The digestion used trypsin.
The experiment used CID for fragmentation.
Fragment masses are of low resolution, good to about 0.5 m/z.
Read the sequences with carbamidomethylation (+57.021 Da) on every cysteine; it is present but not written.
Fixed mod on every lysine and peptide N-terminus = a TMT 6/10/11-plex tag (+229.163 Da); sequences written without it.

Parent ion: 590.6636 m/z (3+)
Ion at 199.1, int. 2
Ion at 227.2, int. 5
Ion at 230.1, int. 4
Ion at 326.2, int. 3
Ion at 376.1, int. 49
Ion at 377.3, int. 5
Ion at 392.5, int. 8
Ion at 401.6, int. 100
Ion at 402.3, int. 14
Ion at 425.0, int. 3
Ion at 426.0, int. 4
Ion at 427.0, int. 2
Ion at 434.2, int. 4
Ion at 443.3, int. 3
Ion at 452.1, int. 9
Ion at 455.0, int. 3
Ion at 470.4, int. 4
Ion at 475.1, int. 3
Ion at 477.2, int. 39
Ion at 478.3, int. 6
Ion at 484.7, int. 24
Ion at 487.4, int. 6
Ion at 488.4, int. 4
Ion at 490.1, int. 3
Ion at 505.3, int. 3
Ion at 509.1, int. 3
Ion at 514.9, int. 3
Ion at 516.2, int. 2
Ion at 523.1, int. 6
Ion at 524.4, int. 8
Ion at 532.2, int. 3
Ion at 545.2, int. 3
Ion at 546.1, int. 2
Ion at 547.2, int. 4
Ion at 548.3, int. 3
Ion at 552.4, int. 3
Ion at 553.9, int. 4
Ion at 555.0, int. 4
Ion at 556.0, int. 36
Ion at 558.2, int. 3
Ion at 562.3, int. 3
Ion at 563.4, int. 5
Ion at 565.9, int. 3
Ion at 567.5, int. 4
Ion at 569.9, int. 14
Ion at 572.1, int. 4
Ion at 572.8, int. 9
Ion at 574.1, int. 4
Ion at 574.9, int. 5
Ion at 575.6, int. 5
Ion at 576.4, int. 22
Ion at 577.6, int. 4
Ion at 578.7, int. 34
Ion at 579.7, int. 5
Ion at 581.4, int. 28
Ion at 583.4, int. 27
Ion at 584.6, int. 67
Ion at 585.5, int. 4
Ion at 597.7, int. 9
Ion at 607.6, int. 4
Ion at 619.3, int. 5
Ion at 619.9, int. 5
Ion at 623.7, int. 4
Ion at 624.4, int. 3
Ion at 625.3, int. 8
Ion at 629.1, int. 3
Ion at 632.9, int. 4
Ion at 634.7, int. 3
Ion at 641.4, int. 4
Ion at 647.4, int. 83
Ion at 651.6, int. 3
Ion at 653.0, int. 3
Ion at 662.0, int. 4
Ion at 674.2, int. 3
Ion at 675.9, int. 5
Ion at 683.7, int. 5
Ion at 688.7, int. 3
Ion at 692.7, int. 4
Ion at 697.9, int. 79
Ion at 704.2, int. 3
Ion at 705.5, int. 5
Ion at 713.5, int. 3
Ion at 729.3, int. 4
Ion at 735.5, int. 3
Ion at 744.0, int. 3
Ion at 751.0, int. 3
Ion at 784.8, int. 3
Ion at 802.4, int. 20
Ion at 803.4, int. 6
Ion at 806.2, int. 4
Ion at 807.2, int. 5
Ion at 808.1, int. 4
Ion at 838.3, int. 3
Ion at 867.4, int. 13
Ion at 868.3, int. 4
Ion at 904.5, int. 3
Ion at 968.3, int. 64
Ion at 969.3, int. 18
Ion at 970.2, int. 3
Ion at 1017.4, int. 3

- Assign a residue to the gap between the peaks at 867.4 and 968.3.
  Between the peaks lies a gap of 100.9, matching threonine (T), for which the residue mass is 101.0.

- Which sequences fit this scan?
  MLETYTPEVTK 0.99

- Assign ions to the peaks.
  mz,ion
376.1,y1
377.3,y1 M+1
392.5,y5-H2O++
401.6,y5++
452.1,y6++
477.2,y2
478.3,y2 M+1
484.7,b6++
576.4,y3
577.6,y3 M+1
597.7,b8++
647.4,b9++
697.9,b10++
802.4,y5
803.4,y5 M+1
867.4,b5
868.3,b5 M+1
968.3,b6
969.3,b6 M+1

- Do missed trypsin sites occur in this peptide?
  No missed sites.

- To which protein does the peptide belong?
  Exportin-7 (XPO7, Q9UIA9, Homo sapiens), residues 401 to 411 (not unique: other genes encoding it, 1).